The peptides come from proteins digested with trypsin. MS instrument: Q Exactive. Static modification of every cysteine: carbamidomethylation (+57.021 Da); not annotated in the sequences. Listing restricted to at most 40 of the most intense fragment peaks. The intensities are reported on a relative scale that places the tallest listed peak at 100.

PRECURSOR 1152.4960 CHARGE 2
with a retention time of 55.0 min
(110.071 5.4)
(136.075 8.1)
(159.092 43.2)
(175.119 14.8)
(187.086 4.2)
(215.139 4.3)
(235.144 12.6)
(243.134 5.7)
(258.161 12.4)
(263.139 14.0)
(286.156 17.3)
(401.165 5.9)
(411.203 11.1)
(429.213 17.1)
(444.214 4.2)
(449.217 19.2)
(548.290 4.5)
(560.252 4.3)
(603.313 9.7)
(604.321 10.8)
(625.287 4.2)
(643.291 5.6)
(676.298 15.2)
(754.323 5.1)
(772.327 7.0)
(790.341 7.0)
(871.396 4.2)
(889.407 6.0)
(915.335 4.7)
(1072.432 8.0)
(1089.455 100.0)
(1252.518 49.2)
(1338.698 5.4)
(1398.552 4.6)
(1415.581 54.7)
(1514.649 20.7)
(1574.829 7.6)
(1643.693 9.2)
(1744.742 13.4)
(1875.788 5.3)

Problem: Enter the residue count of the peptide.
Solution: The peptide is 19 residues long.

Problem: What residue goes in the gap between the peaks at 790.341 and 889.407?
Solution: The difference is 99.066, which corresponds to valine (V), residue mass 99.068.

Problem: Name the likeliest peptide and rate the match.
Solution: ELWMTEVYYPNSDNNSADR (0.99)

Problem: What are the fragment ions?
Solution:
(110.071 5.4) unassigned
(136.075 8.1) imm. Y
(159.092 43.2) imm. W
(175.119 14.8) y1
(187.086 4.2) unassigned
(215.139 4.3) a2
(235.144 12.6) internal VY-CO
(243.134 5.7) b2
(258.161 12.4) unassigned
(263.139 14.0) internal VY
(286.156 17.3) unassigned
(401.165 5.9) unassigned
(411.203 11.1) b3-H2O
(429.213 17.1) b3
(444.214 4.2) unassigned
(449.217 19.2) unassigned
(548.290 4.5) unassigned
(560.252 4.3) b4
(603.313 9.7) unassigned
(604.321 10.8) unassigned
(625.287 4.2) unassigned
(643.291 5.6) b5-H2O
(676.298 15.2) y6
(754.323 5.1) unassigned
(772.327 7.0) b6-H2O
(790.341 7.0) b6
(871.396 4.2) b7-H2O
(889.407 6.0) b7
(915.335 4.7) unassigned
(1072.432 8.0) y10-NH3
(1089.455 100.0) y10
(1252.518 49.2) y11
(1338.698 5.4) unassigned
(1398.552 4.6) y12-NH3
(1415.581 54.7) y12
(1514.649 20.7) y13
(1574.829 7.6) unassigned
(1643.693 9.2) y14
(1744.742 13.4) y15
(1875.788 5.3) y16